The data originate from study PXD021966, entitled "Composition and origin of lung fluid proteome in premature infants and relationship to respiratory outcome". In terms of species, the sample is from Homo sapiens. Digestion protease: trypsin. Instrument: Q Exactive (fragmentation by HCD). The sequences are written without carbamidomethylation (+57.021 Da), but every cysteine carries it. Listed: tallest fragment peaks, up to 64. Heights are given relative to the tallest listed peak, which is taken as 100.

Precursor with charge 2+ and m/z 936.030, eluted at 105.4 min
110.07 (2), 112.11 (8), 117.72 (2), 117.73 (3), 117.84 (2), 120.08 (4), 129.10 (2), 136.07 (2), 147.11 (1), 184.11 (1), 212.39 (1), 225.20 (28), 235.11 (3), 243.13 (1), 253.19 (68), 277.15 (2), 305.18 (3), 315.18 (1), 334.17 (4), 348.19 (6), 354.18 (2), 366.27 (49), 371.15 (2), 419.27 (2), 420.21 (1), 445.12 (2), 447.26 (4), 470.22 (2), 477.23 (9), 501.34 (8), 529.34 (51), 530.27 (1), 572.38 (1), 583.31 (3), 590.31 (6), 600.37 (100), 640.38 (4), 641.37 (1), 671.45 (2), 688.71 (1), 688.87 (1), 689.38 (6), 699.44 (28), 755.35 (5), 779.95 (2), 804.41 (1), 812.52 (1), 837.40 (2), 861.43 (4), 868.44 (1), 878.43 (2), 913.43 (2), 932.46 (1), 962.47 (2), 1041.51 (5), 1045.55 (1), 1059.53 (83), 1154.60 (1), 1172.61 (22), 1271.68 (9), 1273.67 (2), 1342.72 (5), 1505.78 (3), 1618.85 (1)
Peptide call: [Delta:H(2)C(2)]-LLIYAVLPTGDVIGDSAK (prob. 0.90)
Modifications: an acetaldehyde adduct on the N-terminus | Theoretical neutral mass: 1870.0452 Da | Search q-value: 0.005 | Source protein: Alpha-2-macroglobulin (A2M, P01023) | Location: 540-557 | Taxon: Homo sapiens | Neutral mass: 1870.045 Da
Ion assignments:
a1	112.11
y1-H2O	129.10
imm(Y)	136.07
y1	147.11
a2	225.20
YA internal	235.11
b2	253.19
IY internal	277.15
y3	305.18
YAV internal	334.17
IYA internal	348.19
b3	366.27
PTGD internal	371.15
y4	420.21
IYAV internal	447.26
PTGDV internal	470.22
y5	477.23
a4	501.34
b4	529.34
y11²⁺	530.27
a5	572.38
PTGDVI internal	583.31
y6	590.31
b5	600.37
a6	671.45
y7	689.38
b6	699.44
y8	804.41
b7	812.52
y9	861.43
y10	962.47
y11-H2O	1041.51
y11	1059.53
y12-H2O	1154.60
y12	1172.61
y13	1271.68
y14	1342.72
y15	1505.78